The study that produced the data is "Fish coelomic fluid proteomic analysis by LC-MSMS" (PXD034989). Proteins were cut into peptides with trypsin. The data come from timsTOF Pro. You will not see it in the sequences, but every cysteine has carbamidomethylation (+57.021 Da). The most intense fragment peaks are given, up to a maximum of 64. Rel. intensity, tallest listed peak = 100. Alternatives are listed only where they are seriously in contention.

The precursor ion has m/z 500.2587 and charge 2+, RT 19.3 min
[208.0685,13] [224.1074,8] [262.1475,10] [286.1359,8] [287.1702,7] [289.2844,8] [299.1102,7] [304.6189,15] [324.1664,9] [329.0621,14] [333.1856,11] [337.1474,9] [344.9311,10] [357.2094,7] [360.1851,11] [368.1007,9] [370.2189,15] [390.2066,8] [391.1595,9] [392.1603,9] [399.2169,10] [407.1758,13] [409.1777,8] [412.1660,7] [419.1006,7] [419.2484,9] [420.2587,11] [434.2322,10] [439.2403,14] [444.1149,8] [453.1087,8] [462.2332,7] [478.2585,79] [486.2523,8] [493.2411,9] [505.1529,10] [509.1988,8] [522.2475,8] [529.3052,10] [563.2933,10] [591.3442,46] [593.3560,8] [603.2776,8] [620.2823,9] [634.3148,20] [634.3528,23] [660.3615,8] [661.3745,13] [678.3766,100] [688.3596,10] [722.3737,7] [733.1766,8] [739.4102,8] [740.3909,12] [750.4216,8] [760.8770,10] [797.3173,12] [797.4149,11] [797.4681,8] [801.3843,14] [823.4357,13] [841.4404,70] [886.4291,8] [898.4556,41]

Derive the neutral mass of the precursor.
The neutral mass is 998.503 Da, from (m/z − 1.00728) × 2.

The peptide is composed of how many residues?
A total of 9 residues.

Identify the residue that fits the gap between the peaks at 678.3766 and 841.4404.
Here the gap is 163.0638, a match for tyrosine (Y) with its residue mass of 163.0633.

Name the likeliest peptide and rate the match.
TGYSITTTR
How sure: almost certain

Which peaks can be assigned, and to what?
478.2585 (y4); 591.3442 (y5); 678.3766 (y6); 841.4404 (y7); 898.4556 (y8); 409.1777 (b4); 522.2475 (b5); 360.1851 (y3-NH3); 287.1702 (y5-H2O²⁺); 660.3615 (y6-H2O); 823.4357 (y7-H2O); 391.1595 (b4-H2O)

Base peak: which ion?
The peak at m/z 678.3766 is the ion y6, which here means the last 6 residues (SITTTR), charge 1+.

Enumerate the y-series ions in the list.
y4, y5, y6, y7 and y8.